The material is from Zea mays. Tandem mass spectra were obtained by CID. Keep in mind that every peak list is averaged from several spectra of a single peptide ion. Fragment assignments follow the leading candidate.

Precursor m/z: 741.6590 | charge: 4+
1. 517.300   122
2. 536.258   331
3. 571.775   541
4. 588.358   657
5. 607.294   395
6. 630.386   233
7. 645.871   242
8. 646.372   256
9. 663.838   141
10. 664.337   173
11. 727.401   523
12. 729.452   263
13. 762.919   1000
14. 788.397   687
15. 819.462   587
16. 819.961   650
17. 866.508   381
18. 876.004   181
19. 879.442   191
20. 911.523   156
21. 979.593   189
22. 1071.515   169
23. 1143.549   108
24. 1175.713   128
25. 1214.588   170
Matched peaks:
517.30  y5
630.39  y6
729.45  y7
866.51  y8
979.59  y9
1175.71  y11
588.36  y11 2+
645.87  y12 2+
727.40  y13 2+
762.92  y14 2+
819.46  y15 2+
876.00  y16 2+
911.52  y17 2+
788.40  b7
1071.52  b10
536.26  b10 2+
571.78  b11 2+
607.29  b12 2+
663.84  b13 2+
646.37  y12 2+ isotope
664.34  b13 2+ isotope
819.96  y15 2+ isotope
Possible identities:
  LAFHYGVPADAALLAYDPVLHVLAVATR (confidence 99%)
Modified residues: none
Molecular formula: C140H215N35O36
Monoisotopic mass: 2962.6069 Da
Intensity explained: 94%